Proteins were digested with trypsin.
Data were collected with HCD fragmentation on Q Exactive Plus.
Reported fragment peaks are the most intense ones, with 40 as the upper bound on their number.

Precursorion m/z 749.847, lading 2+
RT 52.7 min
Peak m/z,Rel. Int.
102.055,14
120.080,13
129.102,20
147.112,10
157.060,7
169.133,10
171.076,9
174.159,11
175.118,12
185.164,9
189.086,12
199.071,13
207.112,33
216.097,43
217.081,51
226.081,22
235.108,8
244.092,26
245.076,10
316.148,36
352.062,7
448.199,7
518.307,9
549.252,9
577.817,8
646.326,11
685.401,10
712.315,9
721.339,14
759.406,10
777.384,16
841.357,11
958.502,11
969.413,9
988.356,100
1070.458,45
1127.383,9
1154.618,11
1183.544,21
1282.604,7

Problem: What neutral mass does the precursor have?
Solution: The calculation (m/z − 1.00728) × 2 returns 1497.679 Da.

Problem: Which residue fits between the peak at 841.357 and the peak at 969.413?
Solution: Delta = 128.056; match: glutamine (Q) (residue mass 128.059).

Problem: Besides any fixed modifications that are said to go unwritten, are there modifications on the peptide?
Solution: No, nothing to report.

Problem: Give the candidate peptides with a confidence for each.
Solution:
1. SEVITQEYTEDGK (0.99)

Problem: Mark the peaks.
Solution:
| m/z | ion |
|---|---|
| 147.112 | y1 |
| 448.199 | y4 |
| 549.252 | y5 |
| 712.315 | y6 |
| 841.357 | y7 |
| 969.413 | y8 |
| 1070.458 | y9 |
| 1183.544 | y10 |
| 1282.604 | y11 |
| 217.081 | b2 |
| 316.148 | b3 |
| 129.102 | y1-H2O |
| 199.071 | b2-H2O |
| 189.086 | a2 |
| 102.055 | imm E |

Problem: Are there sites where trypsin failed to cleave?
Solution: The peptide contains none.

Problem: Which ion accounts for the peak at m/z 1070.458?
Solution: The ion at m/z 1070.458 is y9, corresponding to the last 9 residues (TQEYTEDGK), charge 1+.

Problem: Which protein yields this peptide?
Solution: tRNA (guanine-N(7)-)-methyltransferase (trmB, Q9KUR2), residues 2 to 14.